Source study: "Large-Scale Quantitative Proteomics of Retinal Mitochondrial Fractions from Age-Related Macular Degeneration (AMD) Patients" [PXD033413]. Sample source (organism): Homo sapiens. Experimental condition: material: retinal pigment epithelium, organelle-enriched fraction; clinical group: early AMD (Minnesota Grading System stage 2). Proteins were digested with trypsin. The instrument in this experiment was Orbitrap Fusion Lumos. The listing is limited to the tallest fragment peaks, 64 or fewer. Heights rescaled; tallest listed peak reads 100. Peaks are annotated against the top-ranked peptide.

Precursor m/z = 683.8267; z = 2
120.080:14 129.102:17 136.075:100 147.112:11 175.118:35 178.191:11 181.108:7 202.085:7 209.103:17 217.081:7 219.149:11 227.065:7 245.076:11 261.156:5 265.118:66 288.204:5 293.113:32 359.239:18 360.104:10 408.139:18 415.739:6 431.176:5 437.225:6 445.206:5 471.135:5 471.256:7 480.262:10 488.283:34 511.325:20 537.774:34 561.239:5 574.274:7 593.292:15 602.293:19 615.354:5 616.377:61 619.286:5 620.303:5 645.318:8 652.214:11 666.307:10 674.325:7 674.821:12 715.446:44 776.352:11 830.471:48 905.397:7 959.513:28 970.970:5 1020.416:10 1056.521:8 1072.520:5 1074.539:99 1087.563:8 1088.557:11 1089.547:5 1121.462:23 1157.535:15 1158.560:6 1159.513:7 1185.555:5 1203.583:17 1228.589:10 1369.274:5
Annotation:
| m/z | ion |
|---|---|
| 175.118 | y1 +R |
| 288.204 | y2 +I |
| 359.239 | y3 +A |
| 488.283 | y4 +E |
| 616.377 | y5 +K |
| 715.446 | y6 +V |
| 830.471 | y7 +D |
| 415.739 | y7^2 |
| 959.513 | y8 +E |
| 480.262 | y8^2 |
| 1074.539 | y9 +D |
| 537.774 | y9^2 |
| 1203.583 | y10 +E |
| 602.293 | y10^2 |
| 293.113 | b2 +YE |
| 408.139 | b3 +D |
| 652.214 | b5 +ED |
| 471.256 | y4-NH3 |
| 1056.521 | y9-H2O |
| 593.292 | y10-H2O^2 |
| 265.118 | a2 |
| 674.821 | prec-H2O^2 |
| 217.081 | int. ED-CO |
| 227.065 | int. ED-H2O |
| 245.076 | int. ED |
| 360.104 | int. DED |
| 136.075 | imm(Y) |
Putative peptide: YEDEDVKEAIR - firm, 99%
Intensity explained: 70%; Bonds covered: 10 of 10; Source protein: Cytochrome b-c1 complex subunit 7 (UQCRB, P14927); Organism: Homo sapiens; Observed mass: 1365.639 Da